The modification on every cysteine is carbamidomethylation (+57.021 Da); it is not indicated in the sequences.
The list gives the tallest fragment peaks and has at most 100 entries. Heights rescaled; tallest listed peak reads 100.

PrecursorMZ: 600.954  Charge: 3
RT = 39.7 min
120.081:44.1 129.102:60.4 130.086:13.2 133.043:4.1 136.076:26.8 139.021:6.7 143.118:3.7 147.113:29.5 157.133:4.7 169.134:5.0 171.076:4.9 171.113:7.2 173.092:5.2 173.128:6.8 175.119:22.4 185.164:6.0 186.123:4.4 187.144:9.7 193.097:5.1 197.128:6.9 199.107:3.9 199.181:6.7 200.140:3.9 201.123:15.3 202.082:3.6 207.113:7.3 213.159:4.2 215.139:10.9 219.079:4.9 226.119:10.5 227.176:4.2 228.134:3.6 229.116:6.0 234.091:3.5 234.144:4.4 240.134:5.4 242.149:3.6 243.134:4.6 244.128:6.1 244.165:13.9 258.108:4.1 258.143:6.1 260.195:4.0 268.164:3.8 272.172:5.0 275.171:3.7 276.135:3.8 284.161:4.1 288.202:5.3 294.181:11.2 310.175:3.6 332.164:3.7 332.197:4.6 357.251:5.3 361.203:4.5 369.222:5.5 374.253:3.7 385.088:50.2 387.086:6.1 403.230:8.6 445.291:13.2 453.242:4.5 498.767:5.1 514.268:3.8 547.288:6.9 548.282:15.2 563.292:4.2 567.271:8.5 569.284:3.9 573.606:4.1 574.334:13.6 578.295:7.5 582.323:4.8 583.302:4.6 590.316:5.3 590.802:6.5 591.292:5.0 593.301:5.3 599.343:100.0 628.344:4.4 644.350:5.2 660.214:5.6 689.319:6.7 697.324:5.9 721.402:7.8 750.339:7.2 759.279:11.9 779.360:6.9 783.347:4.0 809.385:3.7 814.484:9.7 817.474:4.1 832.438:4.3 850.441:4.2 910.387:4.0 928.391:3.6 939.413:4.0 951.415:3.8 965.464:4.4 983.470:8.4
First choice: DKFQETSDEFEAARK, 99%
Modifications: none
Formula: C77H117N21O29
Matched intensity: 26%
Protein: Structural maintenance of chromosomes protein 1A (SMC1A, Q14683)
Residues: 1036-1050
Protein's organism: Homo sapiens
Matched peaks: 129.102 is y1-H2O; 120.081 is imm. F; 147.113 is y1; 574.334 is y5; 445.291 is y4; 130.086 is y1-NH3; 226.119 is b2-H2O; 721.402 is y6; 779.360 is y13^2; 244.128 is b2; 697.324 is y12-NH3^2; 361.203 is y6^2; 965.464 is y8; 832.438 is y7-H2O; 850.441 is y7; 951.415 is b8; 374.253 is y3

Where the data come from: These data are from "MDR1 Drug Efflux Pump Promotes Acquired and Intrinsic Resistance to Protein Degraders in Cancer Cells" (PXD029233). Sampled organism(s): Homo sapiens. Conditions of this sample: strain: SUM159; material: cancer cells; resistance: MZ1-resistant; extract: total proteome. Digestion protease: trypsin. Fragmentation was carried out by HCD.